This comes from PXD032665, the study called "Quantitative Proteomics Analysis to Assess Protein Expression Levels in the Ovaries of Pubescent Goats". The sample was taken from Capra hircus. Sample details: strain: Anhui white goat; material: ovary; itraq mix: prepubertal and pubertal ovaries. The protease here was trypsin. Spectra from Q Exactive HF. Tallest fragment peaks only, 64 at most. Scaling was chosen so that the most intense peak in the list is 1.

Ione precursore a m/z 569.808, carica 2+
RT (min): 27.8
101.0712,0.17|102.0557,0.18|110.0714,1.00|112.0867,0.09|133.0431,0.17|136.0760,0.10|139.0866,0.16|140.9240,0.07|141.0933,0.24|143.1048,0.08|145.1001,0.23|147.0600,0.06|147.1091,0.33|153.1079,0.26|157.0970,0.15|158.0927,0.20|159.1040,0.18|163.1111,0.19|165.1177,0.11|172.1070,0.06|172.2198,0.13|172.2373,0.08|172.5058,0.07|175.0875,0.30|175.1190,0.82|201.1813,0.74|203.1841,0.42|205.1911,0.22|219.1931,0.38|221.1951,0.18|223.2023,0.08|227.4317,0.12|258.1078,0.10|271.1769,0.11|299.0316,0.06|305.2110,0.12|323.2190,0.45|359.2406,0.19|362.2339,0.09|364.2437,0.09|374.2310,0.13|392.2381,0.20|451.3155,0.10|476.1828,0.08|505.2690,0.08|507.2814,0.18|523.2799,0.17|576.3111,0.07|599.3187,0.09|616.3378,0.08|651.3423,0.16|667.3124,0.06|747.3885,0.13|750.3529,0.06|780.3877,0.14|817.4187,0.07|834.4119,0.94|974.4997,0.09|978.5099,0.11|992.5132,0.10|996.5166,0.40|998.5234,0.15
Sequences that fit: {"[+304.2054]-SMQEALR": "95%"}
Theoretical neutral mass: 1137.6119 Da
Intensity explained: 32%
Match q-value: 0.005
Order taken from the database: A5-L6
Identified fragments: 175.1190 (y(1)), 359.2406 (y(3)), 616.3378 (y(5)), 747.3885 (y(6)), 392.2381 (b(1)), 523.2799 (b(2)), 651.3423 (b(3)), 780.3877 (b(4)), 158.0927 (y(1)-17), 271.1769 (y(2)-17), 599.3187 (y(5)-17), 505.2690 (b(2)-18), 834.4119 (b(5)-17), 364.2437 (a(1)), 101.0712 (Imm-Q), 102.0557 (Imm-E), 112.0867 (Imm-R-17), 305.2110 (cleaved tag)